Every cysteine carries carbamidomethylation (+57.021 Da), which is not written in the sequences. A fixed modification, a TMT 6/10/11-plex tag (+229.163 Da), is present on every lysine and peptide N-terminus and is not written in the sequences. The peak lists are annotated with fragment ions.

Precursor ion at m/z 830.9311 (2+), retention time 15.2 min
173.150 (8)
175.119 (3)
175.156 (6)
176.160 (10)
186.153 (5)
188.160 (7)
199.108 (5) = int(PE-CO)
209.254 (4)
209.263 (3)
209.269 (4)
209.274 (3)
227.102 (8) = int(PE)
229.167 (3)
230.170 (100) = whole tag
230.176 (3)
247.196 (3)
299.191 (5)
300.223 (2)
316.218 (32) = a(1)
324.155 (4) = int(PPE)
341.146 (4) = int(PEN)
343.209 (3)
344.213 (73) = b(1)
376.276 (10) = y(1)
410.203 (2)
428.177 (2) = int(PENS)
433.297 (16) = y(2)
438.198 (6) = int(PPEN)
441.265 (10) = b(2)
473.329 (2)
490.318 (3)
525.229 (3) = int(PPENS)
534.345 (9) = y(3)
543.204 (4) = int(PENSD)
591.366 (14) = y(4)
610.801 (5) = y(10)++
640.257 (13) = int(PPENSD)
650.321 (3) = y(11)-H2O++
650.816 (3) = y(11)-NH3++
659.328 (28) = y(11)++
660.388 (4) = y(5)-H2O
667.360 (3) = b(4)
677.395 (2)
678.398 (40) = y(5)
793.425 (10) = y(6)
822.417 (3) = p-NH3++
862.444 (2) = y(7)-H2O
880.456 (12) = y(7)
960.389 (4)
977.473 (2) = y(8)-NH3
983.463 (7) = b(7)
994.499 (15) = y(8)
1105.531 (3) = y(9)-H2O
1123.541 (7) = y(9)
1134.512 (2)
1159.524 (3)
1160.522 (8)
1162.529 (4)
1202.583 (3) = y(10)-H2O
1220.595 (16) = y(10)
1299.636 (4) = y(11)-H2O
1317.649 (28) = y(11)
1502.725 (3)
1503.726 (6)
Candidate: NPPENSDSGTGK [99%]
Mods: only the fixed ones
Formula: C63[13C]8H115N17[15N]2O26
Monoisotopic mass: 1659.8470 Da
Mass error: +0.4 ppm
Explained intensity: 82%
Backbone bonds with an ion: 11 of 11
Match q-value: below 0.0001
Neutral mass: 1659.848 Da
Order taken from the database: none

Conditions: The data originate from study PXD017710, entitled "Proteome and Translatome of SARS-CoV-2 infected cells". Organism(s): Homo sapiens. The sample: run type: fraction series; material: cells; fraction: 2. The digest was prepared with trypsin. Mass spectrometer Q Exactive HF, fragmentation HCD.